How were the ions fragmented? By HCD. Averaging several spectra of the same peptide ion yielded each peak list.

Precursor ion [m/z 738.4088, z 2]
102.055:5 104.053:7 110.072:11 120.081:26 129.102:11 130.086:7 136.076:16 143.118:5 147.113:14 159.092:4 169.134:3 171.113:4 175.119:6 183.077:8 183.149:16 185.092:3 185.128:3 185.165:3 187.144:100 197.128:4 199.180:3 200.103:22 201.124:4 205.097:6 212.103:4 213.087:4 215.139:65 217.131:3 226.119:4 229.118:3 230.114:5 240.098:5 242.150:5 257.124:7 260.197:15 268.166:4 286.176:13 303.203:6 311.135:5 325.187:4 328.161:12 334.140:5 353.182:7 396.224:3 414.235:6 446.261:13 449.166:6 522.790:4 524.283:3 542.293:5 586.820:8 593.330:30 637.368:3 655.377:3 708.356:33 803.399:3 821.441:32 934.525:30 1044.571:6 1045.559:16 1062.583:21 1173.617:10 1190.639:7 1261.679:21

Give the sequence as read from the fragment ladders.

The precursor appears at m/z 738.4088 with charge 2+; its neutral mass is 1474.803 Da.

For the y series, read from the C-terminus and start from water plus a proton (19.018):
y1 147.113: +128.095 = K
y2 260.197: +113.084 = L/I
y? 446.261: +186.064 = perhaps W, or A + D, or E + G (order unknown)
y? 593.330: +147.069 = F
y? 708.356: +115.026 = D
y? 821.441: +113.085 = L/I
y? 934.525: +113.084 = L/I
y? 1062.583: +128.058 = Q
y? 1190.639: +128.056 = Q
y? 1261.679: +71.040 = A
Mass difference, last y ion to MH+: 214.13 = perhaps L/I + T (order unknown)

Reading the b ions from the N-terminus, with a proton (1.007) as the start:
b2 215.139: +214.132 = perhaps L/I + T (order unknown)
b3 286.176: +71.037 = A
b4 414.235: +128.059 = Q
b5 542.293: +128.058 = Q
b6 655.377: +113.084 = L/I

Combined: [214.132 Da]AQQLLDF[186.064 Da]LK. These steps give only the mass of each gap. L is written for L/I.

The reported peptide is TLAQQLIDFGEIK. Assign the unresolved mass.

TL weighs 214.132, for the gap of 214.132.
GE weighs 186.064, for the gap of 186.064.
Whole peptide: calculated 1474.803 Da, measured 1474.803.

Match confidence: 0.99
Annotation:
102.055  imm. E
120.081  imm. F
129.102  y1-H2O
130.086  y1-NH3
147.113  y1
185.128  LA internal
187.144  a2
197.128  b2-H2O
200.103  AQ internal
201.124  ID-CO internal
205.097  FG internal
215.139  b2
229.118  ID internal
242.150  QL internal
257.124  QQ internal
260.197  y2
268.166  b3-H2O
286.176  b3
328.161  AQQ internal
334.140  FGE internal
396.224  b4-H2O
414.235  b4
446.261  y4
449.166  DFGE internal
522.790  y9-H2O++
524.283  b5-H2O
542.293  b5
586.820  y10-H2O++
593.330  y5
637.368  b6-H2O
655.377  b6
708.356  y6
821.441  y7
934.525  y8
1044.571  y9-H2O
1045.559  y9-NH3
1062.583  y9
1173.617  y10-NH3
1190.639  y10
1261.679  y11